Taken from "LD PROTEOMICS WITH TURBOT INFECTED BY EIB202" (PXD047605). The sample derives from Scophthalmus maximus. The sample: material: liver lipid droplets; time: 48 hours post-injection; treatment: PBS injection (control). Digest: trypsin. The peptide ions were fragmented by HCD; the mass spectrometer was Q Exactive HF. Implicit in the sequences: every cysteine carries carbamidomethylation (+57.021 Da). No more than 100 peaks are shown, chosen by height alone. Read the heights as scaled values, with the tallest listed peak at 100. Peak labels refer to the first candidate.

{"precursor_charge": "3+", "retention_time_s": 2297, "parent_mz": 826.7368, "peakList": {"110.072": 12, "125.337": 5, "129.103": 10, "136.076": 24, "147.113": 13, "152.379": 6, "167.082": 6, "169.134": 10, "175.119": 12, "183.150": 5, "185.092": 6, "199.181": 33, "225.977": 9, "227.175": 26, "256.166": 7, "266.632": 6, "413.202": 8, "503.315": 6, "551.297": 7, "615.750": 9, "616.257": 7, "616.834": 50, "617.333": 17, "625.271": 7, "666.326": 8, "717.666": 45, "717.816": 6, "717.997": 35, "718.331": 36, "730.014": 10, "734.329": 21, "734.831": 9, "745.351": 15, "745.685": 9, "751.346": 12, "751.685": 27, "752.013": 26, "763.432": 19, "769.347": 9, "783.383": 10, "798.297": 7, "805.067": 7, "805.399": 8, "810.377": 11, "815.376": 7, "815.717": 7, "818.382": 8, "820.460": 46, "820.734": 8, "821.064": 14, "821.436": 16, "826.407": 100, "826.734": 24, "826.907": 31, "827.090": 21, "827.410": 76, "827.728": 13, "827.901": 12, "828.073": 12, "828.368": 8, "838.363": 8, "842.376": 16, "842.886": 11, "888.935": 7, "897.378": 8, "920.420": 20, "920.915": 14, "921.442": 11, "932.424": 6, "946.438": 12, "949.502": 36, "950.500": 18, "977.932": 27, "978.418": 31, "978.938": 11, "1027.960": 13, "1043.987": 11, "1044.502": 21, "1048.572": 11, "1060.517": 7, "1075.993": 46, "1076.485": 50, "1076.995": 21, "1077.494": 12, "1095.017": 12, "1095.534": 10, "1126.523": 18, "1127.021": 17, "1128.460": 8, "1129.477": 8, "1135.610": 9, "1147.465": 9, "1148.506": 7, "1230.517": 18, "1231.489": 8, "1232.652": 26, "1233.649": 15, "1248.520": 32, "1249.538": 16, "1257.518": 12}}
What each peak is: 175.119 (y1) | 551.297 (y4) | 666.326 (y5) | 838.363 (y7) | 842.376 (y15++) | 920.420 (y17++) | 977.932 (y18++) | 1075.993 (y20++) | 717.666 (y20+++) | 1126.523 (y21++) | 751.346 (y21+++) | 227.175 (b2) | 810.377 (y15-CH4SO++) | 199.181 (a2) | 820.734 (p-H2O+++) | 821.064 (p-NH3+++) | 826.734 (p+++) | 413.202 (TPVD internal) | 717.997 (y20+++ isotope) | 718.331 (y20+++ 2nd isotope) | 751.685 (y21+++ isotope) | 752.013 (y21+++ 2nd isotope) | 920.915 (y17++ isotope) | 1127.021 (y21++ isotope)
Best hit: LLTPVDGVM(ox)SSGVRPN(deam)GDDTFQR (moderate)